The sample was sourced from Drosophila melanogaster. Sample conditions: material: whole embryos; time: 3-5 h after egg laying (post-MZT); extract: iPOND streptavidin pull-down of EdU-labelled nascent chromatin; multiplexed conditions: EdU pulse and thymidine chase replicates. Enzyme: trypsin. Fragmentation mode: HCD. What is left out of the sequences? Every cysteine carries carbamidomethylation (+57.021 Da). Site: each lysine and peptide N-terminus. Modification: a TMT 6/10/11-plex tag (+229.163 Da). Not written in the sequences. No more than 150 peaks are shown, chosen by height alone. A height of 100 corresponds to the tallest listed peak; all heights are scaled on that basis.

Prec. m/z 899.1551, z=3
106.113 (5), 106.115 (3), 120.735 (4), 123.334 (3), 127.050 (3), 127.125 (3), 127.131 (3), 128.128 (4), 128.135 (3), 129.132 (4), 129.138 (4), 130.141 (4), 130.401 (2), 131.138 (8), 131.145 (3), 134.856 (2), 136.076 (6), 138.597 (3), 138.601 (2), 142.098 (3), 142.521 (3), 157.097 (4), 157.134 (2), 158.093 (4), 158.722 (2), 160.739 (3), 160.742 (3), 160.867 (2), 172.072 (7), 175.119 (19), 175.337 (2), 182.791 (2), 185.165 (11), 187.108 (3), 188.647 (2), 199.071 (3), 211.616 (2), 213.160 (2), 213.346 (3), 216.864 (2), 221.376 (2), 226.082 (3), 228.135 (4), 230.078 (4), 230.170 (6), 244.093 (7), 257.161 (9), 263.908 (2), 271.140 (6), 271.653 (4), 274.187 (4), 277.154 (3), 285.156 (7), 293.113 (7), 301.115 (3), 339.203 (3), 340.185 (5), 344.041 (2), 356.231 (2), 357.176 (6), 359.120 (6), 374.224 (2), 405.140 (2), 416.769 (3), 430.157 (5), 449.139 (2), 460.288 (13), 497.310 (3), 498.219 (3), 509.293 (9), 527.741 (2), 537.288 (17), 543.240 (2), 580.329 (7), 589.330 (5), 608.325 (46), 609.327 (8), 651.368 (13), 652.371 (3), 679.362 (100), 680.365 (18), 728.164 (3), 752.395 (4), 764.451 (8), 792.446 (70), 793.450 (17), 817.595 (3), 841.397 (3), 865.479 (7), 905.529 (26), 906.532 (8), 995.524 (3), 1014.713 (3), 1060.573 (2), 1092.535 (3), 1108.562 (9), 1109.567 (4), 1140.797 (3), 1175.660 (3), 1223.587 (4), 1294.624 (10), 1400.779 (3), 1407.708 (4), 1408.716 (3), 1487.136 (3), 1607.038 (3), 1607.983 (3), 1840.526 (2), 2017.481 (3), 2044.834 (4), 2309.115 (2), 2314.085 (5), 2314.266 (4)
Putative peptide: GSYAAILVGNLIADNELYESVVR
Reliability: 0.99
Modified residues: only the fixed ones
Formula: C118[13C]4H196N29[15N]O38
Calculated monoisotopic mass: 2694.4431 Da
Species: Drosophila melanogaster
Neutral mass: 2694.443 Da
Residues the ladder does not order: G1-S2, V8-N10, N15-E16, S20-V21
Ion assignments:
679.36  b5+
792.45  b6+
608.33  b4+
905.53  b7+
175.12  y1+
680.37  b5+ iso1
793.45  b6+ iso1
537.29  b3+
651.37  a5+
460.29  y4+
185.17  int(LV-CO)
1294.62  y11+
1108.56  y9+
509.29  a3+
257.16  y2-NH3+
906.53  b7+ iso1
764.45  a6+
131.14  reporter
609.33  b4+ iso1
580.33  a4+
172.07  int(GN)
285.16  int(GNL)
865.48  y7+
244.09  int(NE)
293.11  int(YE)
271.14  int(VGN)
230.17  whole tag
136.08  immonium Y
359.12  int(DNE)
357.18  int(NEL)
430.16  int(ADNE)
589.33  y5+
158.09  y1-NH3+
1407.71  y12+
130.14  reporter
752.40  y6+
274.19  y2+
128.13  reporter
230.08  int(DN)
1223.59  y10+
129.14  reporter
228.14  int(NL)
157.10  int(VG)
1109.57  y9+ iso1
129.13  reporter
1175.66  b10+
127.13  reporter
1408.72  y12+ iso1
127.13  reporter
301.12  int(ADN)
128.14  reporter
277.15  int(LY)
187.11  int(SV)
652.37  a5+ iso1
131.15  reporter
226.08  int(NE-H2O)
356.23  y3-NH3+
374.22  b2+
213.16  int(LV)